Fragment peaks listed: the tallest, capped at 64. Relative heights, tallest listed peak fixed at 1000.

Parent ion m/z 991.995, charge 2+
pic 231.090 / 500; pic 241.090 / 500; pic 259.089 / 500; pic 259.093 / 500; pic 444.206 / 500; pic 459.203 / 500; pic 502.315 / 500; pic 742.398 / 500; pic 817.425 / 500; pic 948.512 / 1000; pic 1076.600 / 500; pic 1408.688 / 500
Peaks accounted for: 948.512 [y8]; 1076.600 [y9]; 259.093 [b2]; 1408.688 [b11]; 444.206 [GKEE internal]
Likeliest peptide: EEEVYQEKPYIGKEEL
Estimated confidence: 0.90
Other candidates: none in contention
Molecular formula: C89H135N19O32
Theoretical neutral mass: 1981.9521 Da
Source protein: 40S ribosomal protein S3 (CHLRE_02g102250v5, A0A2K3E2C7)
Protein positions: 172-187
Taxon: Chlamydomonas reinhardtii
Precursor neutral mass: 1981.975 Da
Stretches of unproven order: E3-E7, P9-I11, G12-L16

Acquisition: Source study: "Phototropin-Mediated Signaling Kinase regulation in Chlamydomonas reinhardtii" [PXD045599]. Organism: Chlamydomonas reinhardtii. Peptides were produced with trypsin as the protease. Acquisition instrument: TripleTOF 5600.